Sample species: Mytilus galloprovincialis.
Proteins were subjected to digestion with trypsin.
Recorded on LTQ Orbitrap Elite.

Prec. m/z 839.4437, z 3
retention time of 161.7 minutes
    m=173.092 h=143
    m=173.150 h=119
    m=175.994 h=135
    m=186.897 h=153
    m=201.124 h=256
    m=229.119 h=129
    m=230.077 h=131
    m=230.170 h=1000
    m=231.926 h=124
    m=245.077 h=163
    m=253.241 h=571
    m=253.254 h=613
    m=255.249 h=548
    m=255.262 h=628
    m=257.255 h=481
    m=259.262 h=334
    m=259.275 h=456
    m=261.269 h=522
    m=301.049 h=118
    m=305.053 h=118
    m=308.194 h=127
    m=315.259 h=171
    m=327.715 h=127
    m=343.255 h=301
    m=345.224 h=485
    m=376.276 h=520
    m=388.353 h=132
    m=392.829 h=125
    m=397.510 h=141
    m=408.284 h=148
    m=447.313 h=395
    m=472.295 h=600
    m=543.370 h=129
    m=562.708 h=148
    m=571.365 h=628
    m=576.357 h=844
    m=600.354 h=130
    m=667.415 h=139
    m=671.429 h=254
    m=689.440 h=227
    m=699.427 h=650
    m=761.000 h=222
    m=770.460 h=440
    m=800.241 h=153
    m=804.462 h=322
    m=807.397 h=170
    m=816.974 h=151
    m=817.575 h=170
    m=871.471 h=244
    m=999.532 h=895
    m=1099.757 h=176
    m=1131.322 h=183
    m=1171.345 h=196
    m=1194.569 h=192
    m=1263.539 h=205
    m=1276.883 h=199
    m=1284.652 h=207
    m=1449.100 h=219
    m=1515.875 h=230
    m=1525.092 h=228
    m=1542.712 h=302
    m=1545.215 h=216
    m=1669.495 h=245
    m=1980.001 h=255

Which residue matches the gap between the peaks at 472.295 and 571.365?
The two peaks differ by 99.070; this matches valine (V), residue mass 99.068.

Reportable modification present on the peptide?
Yes, the following: a TMT 6/10/11-plex tag on the N-terminus and a TMT 6/10/11-plex tag on K19.

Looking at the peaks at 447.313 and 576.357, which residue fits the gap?
Measured gap 129.044 versus residue mass 129.043: a match to glutamate (E).

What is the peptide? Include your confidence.
(+229.16)-IEVQANDLGDLDEADIEAK(+229.16) 99%

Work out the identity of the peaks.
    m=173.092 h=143 ?
    m=173.150 h=119 ?
    m=175.994 h=135 ?
    m=186.897 h=153 ?
    m=201.124 h=256 ?
    m=229.119 h=129 ?
    m=230.077 h=131 ?
    m=230.170 h=1000 intact tag
    m=231.926 h=124 ?
    m=245.077 h=163 ?
    m=253.241 h=571 ?
    m=253.254 h=613 ?
    m=255.249 h=548 ?
    m=255.262 h=628 ?
    m=257.255 h=481 ?
    m=259.262 h=334 ?
    m=259.275 h=456 ?
    m=261.269 h=522 ?
    m=301.049 h=118 ?
    m=305.053 h=118 ?
    m=308.194 h=127 ?
    m=315.259 h=171 a1
    m=327.715 h=127 ?
    m=343.255 h=301 b1
    m=345.224 h=485 y4^2
    m=376.276 h=520 y1
    m=388.353 h=132 ?
    m=392.829 h=125 ?
    m=397.510 h=141 ?
    m=408.284 h=148 ?
    m=447.313 h=395 y2
    m=472.295 h=600 b2
    m=543.370 h=129 a3
    m=562.708 h=148 ?
    m=571.365 h=628 b3
    m=576.357 h=844 y3
    m=600.354 h=130 ?
    m=667.415 h=139 ?
    m=671.429 h=254 y4-H2O
    m=689.440 h=227 y4
    m=699.427 h=650 b4
    m=761.000 h=222 ?
    m=770.460 h=440 b5
    m=800.241 h=153 ?
    m=804.462 h=322 y5
    m=807.397 h=170 ?
    m=816.974 h=151 ?
    m=817.575 h=170 ?
    m=871.471 h=244 ?
    m=999.532 h=895 b7
    m=1099.757 h=176 ?
    m=1131.322 h=183 ?
    m=1171.345 h=196 ?
    m=1194.569 h=192 ?
    m=1263.539 h=205 ?
    m=1276.883 h=199 ?
    m=1284.652 h=207 b10
    m=1449.100 h=219 ?
    m=1515.875 h=230 ?
    m=1525.092 h=228 ?
    m=1542.712 h=302 ?
    m=1545.215 h=216 ?
    m=1669.495 h=245 ?
    m=1980.001 h=255 ?

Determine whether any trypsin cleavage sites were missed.
The peptide contains none.

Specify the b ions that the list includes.
b1, b2, b3, b4, b5, b7 and b10.

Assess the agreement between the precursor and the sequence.
+1.3 ppm, based on a calculated m/z of 839.4426.